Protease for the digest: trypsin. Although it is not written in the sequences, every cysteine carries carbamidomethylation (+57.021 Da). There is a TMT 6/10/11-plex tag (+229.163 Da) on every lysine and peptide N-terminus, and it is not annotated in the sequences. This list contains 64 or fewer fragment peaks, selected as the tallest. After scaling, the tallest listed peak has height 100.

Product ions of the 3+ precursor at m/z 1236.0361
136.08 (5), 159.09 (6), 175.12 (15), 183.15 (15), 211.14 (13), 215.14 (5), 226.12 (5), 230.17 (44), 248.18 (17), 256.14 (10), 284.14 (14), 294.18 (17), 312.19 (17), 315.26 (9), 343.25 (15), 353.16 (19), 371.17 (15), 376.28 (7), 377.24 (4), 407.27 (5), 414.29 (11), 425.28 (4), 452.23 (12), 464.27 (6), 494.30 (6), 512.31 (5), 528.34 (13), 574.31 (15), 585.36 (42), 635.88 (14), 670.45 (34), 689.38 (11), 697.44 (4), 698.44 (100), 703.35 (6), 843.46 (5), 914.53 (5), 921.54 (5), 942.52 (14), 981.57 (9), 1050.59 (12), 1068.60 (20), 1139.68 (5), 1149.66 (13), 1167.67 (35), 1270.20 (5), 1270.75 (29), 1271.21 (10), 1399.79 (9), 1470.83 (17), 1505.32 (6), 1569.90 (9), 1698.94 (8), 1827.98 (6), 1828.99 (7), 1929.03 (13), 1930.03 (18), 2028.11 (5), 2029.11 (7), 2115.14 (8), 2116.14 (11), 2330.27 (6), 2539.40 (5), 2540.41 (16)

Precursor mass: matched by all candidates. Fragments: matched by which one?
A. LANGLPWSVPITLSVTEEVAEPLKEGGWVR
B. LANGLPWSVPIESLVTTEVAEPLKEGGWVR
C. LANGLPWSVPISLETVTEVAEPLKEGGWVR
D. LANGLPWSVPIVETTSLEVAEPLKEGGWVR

A
b and y ion matches: 23 for A, 19 for B, 19 for C and 19 for D.

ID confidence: good, 90%
Fragment assignments:
y1 175.12
y5 574.31
y6 703.35
y9 1270.75
y9^2 635.88
y10 1399.79
y11 1470.83
y12 1569.90
y13 1698.94
y14 1827.98
y15 1929.03
y16 2028.11
y17 2115.14
y21 2539.40
y21^2 1270.20
b1 343.25
b2 414.29
b3 528.34
b4 585.36
b5 698.44
b7 981.57
b8 1068.60
b9 1167.67
b8-H2O 1050.59
b9-H2O 1149.66
a1 315.26
a5 670.45
a9 1139.68
LP-CO internal 183.15
LP internal 211.14
IT internal 215.14
PW-CO internal 256.14
PW internal 284.14
PIT-H2O internal 294.18
PIT internal 312.19
PWS-H2O internal 353.16
PWS internal 371.17
PITL internal 425.28
PITLS internal 512.31
imm. W 159.09
whole tag 230.17
y14 isotope 1828.99
y15 isotope 1930.03
y16 isotope 2029.11
y17 isotope 2116.14